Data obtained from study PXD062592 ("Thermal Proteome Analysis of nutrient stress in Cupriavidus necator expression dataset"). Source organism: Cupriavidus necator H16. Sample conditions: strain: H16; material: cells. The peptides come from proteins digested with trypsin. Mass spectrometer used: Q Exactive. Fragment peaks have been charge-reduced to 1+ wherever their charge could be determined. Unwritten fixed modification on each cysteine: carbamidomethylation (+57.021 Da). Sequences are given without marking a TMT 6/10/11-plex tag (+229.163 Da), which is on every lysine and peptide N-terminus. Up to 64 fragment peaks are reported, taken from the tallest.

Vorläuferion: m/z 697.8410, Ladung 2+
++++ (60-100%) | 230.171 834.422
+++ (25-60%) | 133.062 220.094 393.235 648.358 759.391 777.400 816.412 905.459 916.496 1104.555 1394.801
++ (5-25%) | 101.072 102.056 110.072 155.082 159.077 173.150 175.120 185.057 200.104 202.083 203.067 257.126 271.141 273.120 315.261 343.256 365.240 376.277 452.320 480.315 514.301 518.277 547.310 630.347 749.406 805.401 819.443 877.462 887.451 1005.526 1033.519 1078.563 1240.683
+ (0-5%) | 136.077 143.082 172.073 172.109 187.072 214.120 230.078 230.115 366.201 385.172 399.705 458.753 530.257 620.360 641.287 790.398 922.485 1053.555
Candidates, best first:
1. YPGTEGAQAASN - 0.99
Elemental formula: C56[13C]4H92N15[15N]O22 | Calculated monoisotopic mass: 1393.6677 Da | Bonds covered: 10 of 11 | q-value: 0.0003 | Order not shown by the fragments: P2-G3
Peak labels: {"101.07": "imm(Q)", "102.06": "imm(E)", "133.06": "y1", "136.08": "imm(Y)", "143.08": "internal AA", "155.08": "internal PG", "159.08": "internal GT", "172.11": "internal AQ-CO", "187.07": "internal EG", "200.10": "internal AQ", "202.08": "y2-H2O", "203.07": "y2-NH3", "220.09": "y2", "230.12": "internal AAS", "230.17": "whole tag", "257.13": "internal GAQ", "271.14": "internal AQA", "273.12": "y3-H2O", "365.24": "a1", "385.17": "internal PGTE", "393.24": "b1", "547.31": "b3", "620.36": "a4", "630.35": "b4-H2O", "648.36": "b4", "749.41": "a5", "759.39": "b5-H2O", "777.40": "b5", "816.41": "b6-H2O", "834.42": "b6", "877.46": "a7", "887.45": "b7-H2O", "905.46": "b7", "1005.53": "a8", "1033.52": "b8", "1104.56": "b9"}